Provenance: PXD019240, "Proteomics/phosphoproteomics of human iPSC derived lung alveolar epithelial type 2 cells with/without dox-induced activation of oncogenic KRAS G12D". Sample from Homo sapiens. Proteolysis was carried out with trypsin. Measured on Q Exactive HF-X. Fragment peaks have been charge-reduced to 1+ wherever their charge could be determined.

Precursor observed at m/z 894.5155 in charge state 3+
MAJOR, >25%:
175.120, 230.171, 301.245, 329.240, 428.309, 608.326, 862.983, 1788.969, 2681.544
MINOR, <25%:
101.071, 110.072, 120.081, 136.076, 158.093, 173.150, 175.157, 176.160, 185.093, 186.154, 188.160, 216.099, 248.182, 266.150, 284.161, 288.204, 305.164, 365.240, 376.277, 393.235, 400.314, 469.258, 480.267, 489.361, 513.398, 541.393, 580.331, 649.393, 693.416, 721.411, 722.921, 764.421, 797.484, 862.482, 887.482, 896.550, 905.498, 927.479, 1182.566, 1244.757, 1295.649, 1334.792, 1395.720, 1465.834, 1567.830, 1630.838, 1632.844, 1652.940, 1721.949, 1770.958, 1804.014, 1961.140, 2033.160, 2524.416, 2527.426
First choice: (tmt)-YSQIPSVLVMNK(tmt)VDC(cam)LK(tmt), near certain, 99%
Calculated monoisotopic mass: 2680.5265 Da | Bonds covered: 11 of 16 | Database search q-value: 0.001 | From protein: GTPase Era, mitochondrial (ERAL1, O75616) | Location: 226-242 | Precursor neutral mass: 2680.525 Da | Order not shown by the fragments: P5-S6, V7-V9, N11-V13
Ions assigned:
101.071  immonium Q
136.076  immonium Y
230.171  whole tag
365.240  a1
376.277  y1
393.235  b1
480.267  b2
489.361  y2
580.331  a3
608.326  b3
649.393  y3
693.416  a4
721.411  b4
764.421  y4
887.482  b6-18
905.498  b6
1334.792  y7
1465.834  y8
1961.140  y13
2033.160  b14
2681.544  parent